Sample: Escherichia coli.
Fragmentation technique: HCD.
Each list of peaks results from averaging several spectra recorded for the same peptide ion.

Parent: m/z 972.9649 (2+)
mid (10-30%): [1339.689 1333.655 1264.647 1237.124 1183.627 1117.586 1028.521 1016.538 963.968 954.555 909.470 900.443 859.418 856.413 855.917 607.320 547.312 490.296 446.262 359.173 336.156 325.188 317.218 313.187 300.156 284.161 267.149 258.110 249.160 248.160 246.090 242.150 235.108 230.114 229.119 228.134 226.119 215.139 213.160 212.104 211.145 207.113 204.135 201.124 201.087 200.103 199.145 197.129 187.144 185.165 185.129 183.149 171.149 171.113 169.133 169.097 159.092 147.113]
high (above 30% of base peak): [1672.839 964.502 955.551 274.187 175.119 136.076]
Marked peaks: 147.11 -> y1, 248.16 -> y2, 490.30 -> y4, 1016.54 -> y8, 1117.59 -> y9, 1264.65 -> y10, 855.92 -> y14^2, 235.11 -> b2, 336.16 -> b3, 207.11 -> a2, 963.97 -> prec-H2O^2, 856.41 -> y14^2 iso1
Likeliest peptide: AF(+15.99)TSEEFTHFLEELTK (probable)
Modifications: oxidation on F2; Monoisotopic mass: 1943.9153 Da; Bond coverage: 8 of 15; Source protein: Enolase (eno, P0A6P9); Order not fixed by the main ion series: A1-F2, S4-E6, H9-E12, E13-L14